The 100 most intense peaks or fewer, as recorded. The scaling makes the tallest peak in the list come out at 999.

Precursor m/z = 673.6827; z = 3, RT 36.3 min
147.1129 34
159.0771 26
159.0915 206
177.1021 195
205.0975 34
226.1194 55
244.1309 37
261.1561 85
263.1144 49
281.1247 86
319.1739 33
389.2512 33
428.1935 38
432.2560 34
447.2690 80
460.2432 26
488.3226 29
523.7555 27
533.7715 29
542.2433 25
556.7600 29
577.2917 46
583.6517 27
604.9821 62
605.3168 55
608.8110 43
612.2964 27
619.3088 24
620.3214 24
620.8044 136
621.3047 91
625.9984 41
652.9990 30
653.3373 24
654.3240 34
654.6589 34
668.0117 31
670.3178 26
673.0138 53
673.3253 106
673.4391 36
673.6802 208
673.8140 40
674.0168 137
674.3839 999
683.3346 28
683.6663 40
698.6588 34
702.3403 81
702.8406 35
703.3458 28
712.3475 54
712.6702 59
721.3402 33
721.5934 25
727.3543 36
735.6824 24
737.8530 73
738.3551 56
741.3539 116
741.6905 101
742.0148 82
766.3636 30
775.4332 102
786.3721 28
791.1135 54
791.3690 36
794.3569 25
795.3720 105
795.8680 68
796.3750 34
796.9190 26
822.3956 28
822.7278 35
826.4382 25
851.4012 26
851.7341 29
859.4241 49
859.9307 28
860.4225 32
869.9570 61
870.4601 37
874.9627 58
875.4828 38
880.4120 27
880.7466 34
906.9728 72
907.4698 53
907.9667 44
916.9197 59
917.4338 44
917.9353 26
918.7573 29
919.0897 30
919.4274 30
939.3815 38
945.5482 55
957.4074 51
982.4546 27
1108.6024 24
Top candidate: [Acetyl]-THFNKGPSYGLSAEVKNK (confidence 99%)
Matched intensity: 18%
Bond coverage: 10 of 17
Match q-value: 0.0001
Organism: Mus musculus
Fragment ions:
* 147.1129 = y1
* 244.1309 = y2-17
* 261.1561 = y2
* 263.1144 = b2-18
* 281.1247 = b2
* 389.2512 = y3
* 428.1935 = b3
* 488.3226 = y4
* 625.9984 = y17^3+
* 668.0117 = parent-17^3+
* 673.6802 = parent^3+
* 674.0168 = parent^3+ isotope
* 727.3543 = b6
* 766.3636 = b14^2+
* 775.4332 = y7
* 869.9570 = y16^2+
* 870.4601 = y16^2+ isotope
* 1108.6024 = y10

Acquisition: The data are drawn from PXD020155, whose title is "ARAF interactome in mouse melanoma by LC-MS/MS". The origin of the sample is Mus musculus. Experimental condition: strain: NRAS-mutated mouse melanoma cells; material: cultured melanoma cells; medium: HAM F-12 with 10% fetal bovine serum; extract: anti-ARAF immunoprecipitation, on-bead tryptic digest. The proteins had been digested by trypsin. Fragmentation was carried out by HCD, with Q Exactive HF-X as the instrument.